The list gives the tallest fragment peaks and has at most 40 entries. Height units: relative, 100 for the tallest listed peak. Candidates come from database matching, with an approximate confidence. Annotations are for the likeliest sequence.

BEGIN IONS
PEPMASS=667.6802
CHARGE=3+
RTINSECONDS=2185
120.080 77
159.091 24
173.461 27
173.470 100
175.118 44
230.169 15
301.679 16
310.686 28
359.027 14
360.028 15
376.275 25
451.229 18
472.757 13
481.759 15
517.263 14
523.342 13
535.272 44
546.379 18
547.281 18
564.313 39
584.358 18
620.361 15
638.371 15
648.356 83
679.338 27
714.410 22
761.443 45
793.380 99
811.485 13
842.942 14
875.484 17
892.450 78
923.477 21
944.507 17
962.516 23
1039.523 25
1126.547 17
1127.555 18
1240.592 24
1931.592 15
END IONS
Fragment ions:
m/z 175.118: y1
m/z 451.229: y3
m/z 564.313: y4
m/z 679.338: y5
m/z 793.380: y6
m/z 892.450: y7
m/z 1039.523: y8
m/z 1126.547: y9
m/z 1240.592: y10
m/z 535.272: b3
m/z 648.356: b4
m/z 761.443: b5
m/z 875.484: b6
m/z 962.516: b7
m/z 547.281: y4-NH3
m/z 517.263: b3-H2O
m/z 584.358: b4-CH4SO
m/z 811.485: b6-CH4SO
m/z 944.507: b7-H2O
m/z 620.361: a4
m/z 120.080: imm F
m/z 230.169: cleaved tag
m/z 1127.555: y9 iso1
Ranking:
- [TMT6plex]-AM[Oxidation]SILNSFVNDIFER (prob. 99%)
Mass error: -2.6 ppm
Explained intensity: 67%
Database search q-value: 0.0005
Taxon: Chaetomium thermophilum
Neutral mass: 2000.019 Da
Residues whose order the peaks leave open: A1-S3, F13-E14

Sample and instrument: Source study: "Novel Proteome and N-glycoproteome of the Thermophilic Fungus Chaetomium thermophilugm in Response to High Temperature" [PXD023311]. The material is from Thermochaetoides thermophila. Mycelium ground in liquid nitrogen, phenol extraction, trypsin digestion, TMT-10plex labelling, high-pH reversed-phase fractionation; HILIC glycopeptide enrichment with PNGase F deglycosylation; nanoLC-MS/MS data-dependent acquisition on Orbitrap. Conditions of this sample: strain: CGMCC 3.17990; material: mycelium; medium: CCM medium; time: 3 days growth; temperature: 30, 50 and 55 °C mixed in one TMT set; fraction: 16. Digest: trypsin. The spectra come from Q Exactive Plus, and fragmentation was by HCD.